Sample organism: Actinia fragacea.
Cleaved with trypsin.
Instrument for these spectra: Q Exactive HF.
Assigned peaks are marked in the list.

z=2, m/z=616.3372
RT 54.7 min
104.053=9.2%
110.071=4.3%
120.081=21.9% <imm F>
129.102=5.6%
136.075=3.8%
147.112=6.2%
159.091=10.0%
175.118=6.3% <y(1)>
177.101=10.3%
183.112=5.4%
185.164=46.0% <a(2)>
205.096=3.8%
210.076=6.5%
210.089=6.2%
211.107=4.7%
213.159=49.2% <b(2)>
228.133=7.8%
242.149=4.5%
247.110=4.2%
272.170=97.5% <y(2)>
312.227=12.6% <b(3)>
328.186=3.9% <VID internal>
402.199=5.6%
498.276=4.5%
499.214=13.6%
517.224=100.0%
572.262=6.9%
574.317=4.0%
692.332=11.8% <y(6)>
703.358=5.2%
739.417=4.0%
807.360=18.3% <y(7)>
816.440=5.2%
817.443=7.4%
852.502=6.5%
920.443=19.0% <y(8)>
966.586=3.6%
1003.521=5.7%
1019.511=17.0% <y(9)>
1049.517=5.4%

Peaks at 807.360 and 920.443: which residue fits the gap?
gap=113.083; residue=leucine or isoleucine (L/I); residue mass=113.084

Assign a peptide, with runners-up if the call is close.
LVVIDFASDPR
Est. probability: 99%

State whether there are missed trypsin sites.
No missed sites.

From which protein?
Fasciclin-2-like isoform X1 (LOC116302270, A0A6P8ILU3, Actinia tenebrosa), residues 160 to 170.